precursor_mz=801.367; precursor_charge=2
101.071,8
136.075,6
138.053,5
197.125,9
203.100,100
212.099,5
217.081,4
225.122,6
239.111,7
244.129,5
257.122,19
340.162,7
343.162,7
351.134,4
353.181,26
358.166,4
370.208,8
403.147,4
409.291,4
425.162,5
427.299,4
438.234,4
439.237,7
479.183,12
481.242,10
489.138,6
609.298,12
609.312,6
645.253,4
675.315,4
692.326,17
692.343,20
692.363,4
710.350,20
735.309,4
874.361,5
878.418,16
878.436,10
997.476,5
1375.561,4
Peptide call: [-17.0265]-QIQQQTWTDEGTPS
Confidence: very strong
Modified residues: cyclisation to pyroglutamate on the N-terminus | From protein: Leucyl-cystinyl aminopeptidase (LNPEP, Q9UIQ6) | Neutral mass: 1600.719 Da
Assignments: 203.100 (y2); 225.122 (b2); 353.181 (b3); 481.242 (b4); 609.298 (b5); 710.350 (b6); 997.476 (b8); 343.162 (y4-H2O); 874.361 (y8-H2O); 692.343 (b6-H2O); 878.418 (b7-H2O); 197.125 (a2); 217.081 (int. TD); 257.122 (int. QQ); 340.162 (int. QQT-H2O); 358.166 (int. QQT); 370.208 (int. IQQ); 403.147 (int. TDEG); 101.071 (immonium Q)

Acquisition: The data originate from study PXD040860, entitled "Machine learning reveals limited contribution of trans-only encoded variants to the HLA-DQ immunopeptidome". Source organism: Homo sapiens. Sample conditions: run type: fraction series; strain: IHW09061; material: HLA-homozygous B lymphoblastoid cells; medium: RPMI with 15% fetal bovine serum and sodium pyruvate; extract: HLA-DQ-bound peptides (SPVL3 antibody affinity eluate); fraction: RP-HPLC fraction 20. Protease treatment was omitted before the peptides were measured. The mass spectrometer used for acquisition was TripleTOF 5600.